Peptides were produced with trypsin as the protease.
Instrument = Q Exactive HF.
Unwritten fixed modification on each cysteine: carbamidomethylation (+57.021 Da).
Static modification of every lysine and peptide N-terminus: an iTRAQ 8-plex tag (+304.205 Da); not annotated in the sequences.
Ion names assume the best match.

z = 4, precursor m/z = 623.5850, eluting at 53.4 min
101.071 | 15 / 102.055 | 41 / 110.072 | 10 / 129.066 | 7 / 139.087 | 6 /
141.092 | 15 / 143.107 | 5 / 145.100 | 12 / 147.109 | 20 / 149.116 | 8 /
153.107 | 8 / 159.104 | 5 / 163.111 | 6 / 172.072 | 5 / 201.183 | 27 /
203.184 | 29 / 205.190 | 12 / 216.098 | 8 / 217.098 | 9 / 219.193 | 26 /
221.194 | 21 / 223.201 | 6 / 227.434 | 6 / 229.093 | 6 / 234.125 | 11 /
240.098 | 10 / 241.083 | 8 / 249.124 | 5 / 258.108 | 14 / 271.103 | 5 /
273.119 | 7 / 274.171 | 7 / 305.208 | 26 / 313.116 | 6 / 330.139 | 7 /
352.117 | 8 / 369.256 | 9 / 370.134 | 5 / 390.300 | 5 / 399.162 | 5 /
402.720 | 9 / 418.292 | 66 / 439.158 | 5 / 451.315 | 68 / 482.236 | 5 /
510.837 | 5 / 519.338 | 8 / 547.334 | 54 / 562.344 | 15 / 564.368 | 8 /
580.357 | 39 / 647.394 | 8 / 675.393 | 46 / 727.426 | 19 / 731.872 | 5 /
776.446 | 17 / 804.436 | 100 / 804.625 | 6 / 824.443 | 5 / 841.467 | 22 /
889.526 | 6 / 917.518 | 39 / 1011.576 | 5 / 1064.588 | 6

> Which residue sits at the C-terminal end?
Lysine (K).

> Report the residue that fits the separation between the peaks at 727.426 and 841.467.
The gap is 114.041, which matches asparagine (N), residue mass 114.043.

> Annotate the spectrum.
101.071 = imm Q, 102.055 = imm E, 172.072 = int(GN), 216.098 = int(NT), 229.093 = int(GGN), 240.098 = int(EQ-H2O), 258.108 = int(EQ), 273.119 = int(GNT), 330.139 = int(GGNT), 390.300 = a1, 418.292 = b1, 451.315 = y1, 519.338 = a2, 547.334 = b2, 562.344 = y2-H2O, 580.357 = y2, 647.394 = a3, 675.393 = b3, 727.426 = y3, 776.446 = a4, 804.436 = b4, 824.443 = y4-NH3, 841.467 = y4, 889.526 = a5, 917.518 = b5, 1011.576 = y6, 1064.588 = b6

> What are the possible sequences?
LEQELFSGGNTGINFEK
Confidence in the match: very high
Other contenders: none

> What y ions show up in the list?
y1, y2, y3, y4 and y6.